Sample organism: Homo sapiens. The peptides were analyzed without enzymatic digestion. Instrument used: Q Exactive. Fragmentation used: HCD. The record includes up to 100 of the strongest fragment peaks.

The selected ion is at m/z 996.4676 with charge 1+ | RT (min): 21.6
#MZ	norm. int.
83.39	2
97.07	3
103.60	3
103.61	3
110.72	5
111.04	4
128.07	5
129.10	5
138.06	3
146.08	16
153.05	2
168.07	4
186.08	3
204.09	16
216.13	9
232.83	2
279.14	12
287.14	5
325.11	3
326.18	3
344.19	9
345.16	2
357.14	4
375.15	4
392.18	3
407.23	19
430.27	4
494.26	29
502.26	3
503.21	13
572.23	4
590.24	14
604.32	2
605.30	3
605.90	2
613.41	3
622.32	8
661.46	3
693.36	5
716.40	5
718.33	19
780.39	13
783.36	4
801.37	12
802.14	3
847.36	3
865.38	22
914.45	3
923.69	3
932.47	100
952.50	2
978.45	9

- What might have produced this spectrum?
  SESAQSKM(ox)L
Posterior probability: 99%

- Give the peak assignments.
  216.13 → int. SK
279.14 → y2
287.14 → int. SAQ
326.18 → int. QSK-H2O
344.19 → int. QSK
357.14 → b4-H2O
375.15 → b4
407.23 → y3
430.27 → y4-CH4SO
494.26 → y4
503.21 → b5
572.23 → b6-H2O
590.24 → b6
604.32 → y5-H2O
605.30 → y5-NH3
622.32 → y5
693.36 → y6
718.33 → b7
780.39 → y7
801.37 → b8-CH4SO
847.36 → b8-H2O
865.38 → b8
932.47 → parent-CH4SO
978.45 → parent-H2O

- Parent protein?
  HLA class II histocompatibility antigen, DRB1 beta chain (HLA-DRB1, P01911), residues 221 to 229; it is shared, with other genes numbering 5.